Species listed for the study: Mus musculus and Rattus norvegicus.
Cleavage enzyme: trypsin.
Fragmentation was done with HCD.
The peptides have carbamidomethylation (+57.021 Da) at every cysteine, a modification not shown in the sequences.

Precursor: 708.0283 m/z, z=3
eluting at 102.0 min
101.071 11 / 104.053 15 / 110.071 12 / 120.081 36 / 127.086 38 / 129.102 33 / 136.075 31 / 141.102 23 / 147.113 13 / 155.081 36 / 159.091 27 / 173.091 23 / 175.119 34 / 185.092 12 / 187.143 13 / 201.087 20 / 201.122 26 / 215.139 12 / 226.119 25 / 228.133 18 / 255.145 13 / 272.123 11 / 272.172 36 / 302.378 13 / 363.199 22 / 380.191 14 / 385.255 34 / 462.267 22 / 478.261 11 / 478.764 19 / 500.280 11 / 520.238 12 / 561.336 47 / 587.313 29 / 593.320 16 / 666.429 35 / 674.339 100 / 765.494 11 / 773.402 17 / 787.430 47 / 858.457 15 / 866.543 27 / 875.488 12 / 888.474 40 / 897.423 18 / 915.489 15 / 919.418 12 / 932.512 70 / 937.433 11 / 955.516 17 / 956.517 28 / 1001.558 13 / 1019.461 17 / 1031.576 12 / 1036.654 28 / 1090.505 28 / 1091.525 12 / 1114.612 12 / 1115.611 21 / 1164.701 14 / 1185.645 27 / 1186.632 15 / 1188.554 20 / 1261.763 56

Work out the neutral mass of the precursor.
2121.063 Da [(m/z − 1.00728) × 3].

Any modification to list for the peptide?
No modification to report.

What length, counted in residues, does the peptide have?
Residues: 20.

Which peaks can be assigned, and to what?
[(175.119, "y1 +R"), (272.172, "y2 +P"), (385.255, "y3 +I"), (500.280, "y4 +D"), (587.313, "y5 +S"), (674.339, "y6 +S"), (787.430, "y7 +L"), (888.474, "y8 +T"), (1001.558, "y9 +L"), (1185.645, "y11 +PS"), (593.320, "y11^2"), (173.091, "b2 +AT"), (520.238, "b5 +AEF"), (937.433, "b9"), (255.145, "y2-NH3"), (155.081, "b2-H2O"), (226.119, "b3-H2O"), (919.418, "b9-H2O"), (101.071, "immonium Q"), (120.081, "immonium F"), (1186.632, "y11 M+1")]

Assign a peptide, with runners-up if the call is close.
ATAEFSTQTPSLTLSSDIPR
Est. probability: 99%
Another precursor seems to contribute: GPPGAGLTVPPALLR, charge 2, m/z 708.42; its peaks: b5 380.191, y6 666.429, y7 765.494, y8 866.543, y10 1036.654, y12 1164.701, y13 1261.763